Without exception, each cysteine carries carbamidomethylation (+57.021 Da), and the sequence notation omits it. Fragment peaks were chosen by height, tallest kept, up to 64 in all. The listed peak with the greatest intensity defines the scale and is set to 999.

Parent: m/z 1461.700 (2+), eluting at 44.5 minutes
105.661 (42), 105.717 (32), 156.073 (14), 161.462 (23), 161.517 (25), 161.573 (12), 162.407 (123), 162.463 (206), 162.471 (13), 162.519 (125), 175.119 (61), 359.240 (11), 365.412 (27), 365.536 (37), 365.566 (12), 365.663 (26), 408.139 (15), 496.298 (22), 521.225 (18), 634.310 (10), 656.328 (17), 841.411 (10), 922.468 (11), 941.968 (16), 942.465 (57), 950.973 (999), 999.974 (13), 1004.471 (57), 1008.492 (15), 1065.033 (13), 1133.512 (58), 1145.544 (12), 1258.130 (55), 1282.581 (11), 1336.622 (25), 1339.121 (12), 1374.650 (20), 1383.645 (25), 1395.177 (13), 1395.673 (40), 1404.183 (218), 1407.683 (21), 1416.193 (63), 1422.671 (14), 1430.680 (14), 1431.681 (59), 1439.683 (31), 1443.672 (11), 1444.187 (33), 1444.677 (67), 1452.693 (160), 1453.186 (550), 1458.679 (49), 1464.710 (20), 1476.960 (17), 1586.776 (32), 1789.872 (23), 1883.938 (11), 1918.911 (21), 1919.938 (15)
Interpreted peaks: 175.119 y1+ | 359.240 y3+ | 408.139 b3+ | 496.298 y4+ | 521.225 b4+ | 634.310 b5+ | 656.328 y5+ | 841.411 y7+ | 922.468 y15++ | 941.968 y16-H2O++ | 942.465 y16-NH3++ | 950.973 y16++ | 999.974 y17-NH3++ | 1004.471 y8+ | 1008.492 y17++ | 1065.033 y18++ | 1133.512 y9+ | 1258.130 y21++ | 1282.581 b21++ | 1336.622 b11+ | 1339.121 b22++ | 1374.650 b23++ | 1395.177 y23-H2O++ | 1395.673 y23-NH3++ | 1404.183 y23++ | 1452.693 prec-H2O++ | 1453.186 prec-NH3++ | 1458.679 y12+ | 1464.710 b12+ | 1586.776 y13+ | 1789.872 b15+ | 1883.938 y16-NH3+ | 1918.911 b16+
Best hit: DYELLCLDGTRKPVEEYANCHLAR - 99%
Modified residues: only the fixed ones; Chemical formula: C125H196N36O41S2; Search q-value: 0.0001; Precursor neutral mass: 2921.385 Da

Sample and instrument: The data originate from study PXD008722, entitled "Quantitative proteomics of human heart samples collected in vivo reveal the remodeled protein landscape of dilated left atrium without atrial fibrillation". The material is from Homo sapiens. The sample: material: right atrium biopsy; clinical group: mitral valve regurgitation; fraction: 8. Enzyme used for proteolysis: trypsin. Acquisition: HCD on Q Exactive.